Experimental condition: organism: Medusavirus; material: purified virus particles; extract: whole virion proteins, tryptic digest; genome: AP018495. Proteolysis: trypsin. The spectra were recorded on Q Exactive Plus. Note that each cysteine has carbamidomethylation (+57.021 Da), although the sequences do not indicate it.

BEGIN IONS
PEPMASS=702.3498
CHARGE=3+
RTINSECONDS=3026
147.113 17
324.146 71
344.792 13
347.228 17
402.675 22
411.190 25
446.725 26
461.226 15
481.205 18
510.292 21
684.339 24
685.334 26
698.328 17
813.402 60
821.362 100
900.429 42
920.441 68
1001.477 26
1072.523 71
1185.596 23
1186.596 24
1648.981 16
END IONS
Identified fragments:
147.113  y1
347.228  y3
510.292  y4
813.402  y7
900.429  y8
1001.477  y9
1072.523  y10
1185.596  y11
324.146  b2
821.362  b7
411.190  b7²⁺
920.441  b8
402.675  b7-NH3²⁺
1186.596  y11 iso1
Peptide call: WHPTANNVLATSSTDYTVK
Conf.: confident, 99%
Modified residues: none
Precursor mass error: +2.4 ppm
Intensity explained: 79%
Backbone bonds with an ion: 10 of 18
Residues whose order the peaks leave open: W1-H2, P3-N7, S13-D15, T17-V18